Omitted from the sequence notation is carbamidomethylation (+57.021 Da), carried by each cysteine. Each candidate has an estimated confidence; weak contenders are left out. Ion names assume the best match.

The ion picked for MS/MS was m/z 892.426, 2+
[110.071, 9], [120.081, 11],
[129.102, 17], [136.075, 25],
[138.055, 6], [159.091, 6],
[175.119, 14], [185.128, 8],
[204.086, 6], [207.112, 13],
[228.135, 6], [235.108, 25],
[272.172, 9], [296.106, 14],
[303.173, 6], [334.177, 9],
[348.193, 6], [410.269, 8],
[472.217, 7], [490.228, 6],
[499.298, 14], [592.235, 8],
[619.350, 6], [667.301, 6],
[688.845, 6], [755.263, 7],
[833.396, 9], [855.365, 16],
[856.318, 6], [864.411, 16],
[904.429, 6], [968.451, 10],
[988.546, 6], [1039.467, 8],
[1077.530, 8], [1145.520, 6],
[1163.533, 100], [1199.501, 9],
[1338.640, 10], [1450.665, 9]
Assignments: 175.119: y1; 272.172: y2; 499.298: y4; 490.228: y8++; 1163.533: y10; 235.108: b2; 334.177: b3; 1145.520: y10-H2O; 207.112: a2; 228.135: int. VQ; 120.081: F immonium; 136.075: Y immonium
ID: SFVSSLPSDYSDVQPR (prob. 99%)
Monoisotopic mass: 1782.8424 Da
Precursor neutral mass: 1782.837 Da

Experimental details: Sample organism: Dreissena rostriformis bugensis. The sample: material: digestive gland. Cleavage enzyme: trypsin. For these measurements the instrument was Q Exactive HF-X.